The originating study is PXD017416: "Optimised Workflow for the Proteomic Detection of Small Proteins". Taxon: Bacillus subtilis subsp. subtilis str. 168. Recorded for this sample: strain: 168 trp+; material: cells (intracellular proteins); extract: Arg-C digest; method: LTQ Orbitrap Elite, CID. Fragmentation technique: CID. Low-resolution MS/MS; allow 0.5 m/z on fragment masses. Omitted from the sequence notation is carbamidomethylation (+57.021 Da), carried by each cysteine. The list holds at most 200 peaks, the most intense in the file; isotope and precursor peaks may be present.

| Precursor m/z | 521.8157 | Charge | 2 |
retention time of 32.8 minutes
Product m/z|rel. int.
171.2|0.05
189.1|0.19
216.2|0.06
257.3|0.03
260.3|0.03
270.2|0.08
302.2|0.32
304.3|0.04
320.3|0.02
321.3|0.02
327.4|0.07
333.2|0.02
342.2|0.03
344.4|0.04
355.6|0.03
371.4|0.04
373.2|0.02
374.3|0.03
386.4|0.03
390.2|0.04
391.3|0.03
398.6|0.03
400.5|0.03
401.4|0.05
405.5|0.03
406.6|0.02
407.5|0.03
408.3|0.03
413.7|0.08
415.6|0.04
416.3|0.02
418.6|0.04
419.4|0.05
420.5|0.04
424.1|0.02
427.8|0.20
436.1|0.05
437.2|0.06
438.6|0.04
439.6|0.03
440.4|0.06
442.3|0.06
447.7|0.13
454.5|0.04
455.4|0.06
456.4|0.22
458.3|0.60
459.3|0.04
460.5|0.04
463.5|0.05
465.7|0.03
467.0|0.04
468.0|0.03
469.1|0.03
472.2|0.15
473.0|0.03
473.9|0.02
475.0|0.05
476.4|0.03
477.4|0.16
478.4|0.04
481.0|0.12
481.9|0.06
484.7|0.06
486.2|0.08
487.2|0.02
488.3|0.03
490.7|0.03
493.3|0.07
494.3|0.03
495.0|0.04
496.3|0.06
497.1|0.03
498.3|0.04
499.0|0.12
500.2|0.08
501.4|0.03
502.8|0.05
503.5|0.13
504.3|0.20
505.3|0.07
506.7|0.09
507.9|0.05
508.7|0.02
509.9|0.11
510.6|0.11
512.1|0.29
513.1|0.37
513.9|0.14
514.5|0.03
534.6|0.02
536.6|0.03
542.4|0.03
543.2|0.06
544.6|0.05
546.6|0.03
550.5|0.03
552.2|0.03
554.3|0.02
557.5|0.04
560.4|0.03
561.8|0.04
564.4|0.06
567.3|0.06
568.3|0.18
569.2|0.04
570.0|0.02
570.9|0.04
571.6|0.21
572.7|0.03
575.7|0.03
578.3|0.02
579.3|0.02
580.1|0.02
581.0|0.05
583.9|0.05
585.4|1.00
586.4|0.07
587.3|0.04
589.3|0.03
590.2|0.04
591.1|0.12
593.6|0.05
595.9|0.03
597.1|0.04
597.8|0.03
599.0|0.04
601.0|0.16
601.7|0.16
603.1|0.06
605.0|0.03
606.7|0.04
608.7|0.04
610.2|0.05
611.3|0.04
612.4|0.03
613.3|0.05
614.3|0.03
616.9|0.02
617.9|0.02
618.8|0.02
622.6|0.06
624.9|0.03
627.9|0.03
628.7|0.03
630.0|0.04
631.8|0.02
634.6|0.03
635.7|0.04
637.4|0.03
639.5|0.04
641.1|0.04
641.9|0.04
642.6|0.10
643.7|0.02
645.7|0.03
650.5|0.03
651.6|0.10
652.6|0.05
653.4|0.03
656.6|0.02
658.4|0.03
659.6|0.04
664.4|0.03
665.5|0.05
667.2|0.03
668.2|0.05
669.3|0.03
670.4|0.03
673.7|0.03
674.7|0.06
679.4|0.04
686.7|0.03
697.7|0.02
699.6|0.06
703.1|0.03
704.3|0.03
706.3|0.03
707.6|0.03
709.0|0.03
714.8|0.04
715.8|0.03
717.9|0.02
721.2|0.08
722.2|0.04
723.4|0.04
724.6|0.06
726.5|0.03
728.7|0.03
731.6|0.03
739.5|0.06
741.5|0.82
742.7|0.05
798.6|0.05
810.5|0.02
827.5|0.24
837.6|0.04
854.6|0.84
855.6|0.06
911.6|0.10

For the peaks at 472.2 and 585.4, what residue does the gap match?
The difference is 113.2, which corresponds to leucine or isoleucine (L/I), residue mass 113.1.

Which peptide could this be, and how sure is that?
{"SKQQIGVIGL": "very strong, 99%"}

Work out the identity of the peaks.
189.1 is y2, 216.2 is b2, 302.2 is y3, 427.8 is b8 2+, 456.4 is b9 2+, 458.3 is y5, 459.3 is y5 isotope, 472.2 is b4, 513.1 is parent-H2O 2+, 568.3 is b5-NH3, 569.2 is b5-NH3 isotope, 585.4 is b5, 586.4 is b5 isotope, 741.5 is b7, 742.7 is b7 isotope, 827.5 is y8, 854.6 is b8, 855.6 is b8 isotope, 911.6 is b9

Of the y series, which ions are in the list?
y2, y3, y5 and y8.

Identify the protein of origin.
6-phosphogluconate dehydrogenase, NADP(+)-dependent, decarboxylating (gndA, P80859), residues 2 to 11.

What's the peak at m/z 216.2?
At m/z 216.2 the ion is b2, which denotes the first 2 residues (SK), charge 1+.

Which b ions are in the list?
b2, b4, b5, b7, b8 and b9.